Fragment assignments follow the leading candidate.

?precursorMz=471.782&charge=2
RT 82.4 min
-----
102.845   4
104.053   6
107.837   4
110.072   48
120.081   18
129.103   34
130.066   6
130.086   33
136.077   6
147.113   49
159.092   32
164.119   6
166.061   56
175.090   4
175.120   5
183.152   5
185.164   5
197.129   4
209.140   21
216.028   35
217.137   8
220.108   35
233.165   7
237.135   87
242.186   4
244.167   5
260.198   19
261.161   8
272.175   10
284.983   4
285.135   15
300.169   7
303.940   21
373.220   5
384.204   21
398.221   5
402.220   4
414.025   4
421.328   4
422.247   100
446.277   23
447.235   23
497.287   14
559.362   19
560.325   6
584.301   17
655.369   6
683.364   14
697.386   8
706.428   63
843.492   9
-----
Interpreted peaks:
422.247 y6++
237.135 b2
706.428 y5
147.113 y1
110.072 imm. H
129.103 y1-H2O
130.086 y1-NH3
159.092 imm. W
446.277 y3
209.140 a2
384.204 b3
260.198 y2
559.362 y4
120.081 imm. F
584.301 int. HFLW
285.135 int. HF
683.364 b5
497.287 b4
272.175 int. LW-CO
843.492 y6
261.161 int. FL
300.169 int. LW
233.165 int. FL-CO
560.325 int. FLWI
655.369 a5
398.221 int. HFL
242.186 y2-H2O
Peptide call: VHFLWIK - 0.99
Molecular formula: C49H71N11O8
Calculated mass: 941.5487 Da
Cleavages seen: 6 of 6
Organism: Mus musculus
Order not fixed by the main ion series: none

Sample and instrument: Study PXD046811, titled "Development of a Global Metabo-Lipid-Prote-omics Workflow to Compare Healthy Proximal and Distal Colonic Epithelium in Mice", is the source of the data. The sample was sourced from Mus musculus. Sample details: genotype: wild type; health: healthy. Proteins were digested with trypsin. Fragmentation was carried out by HCD, with Q Exactive HF-X as the instrument.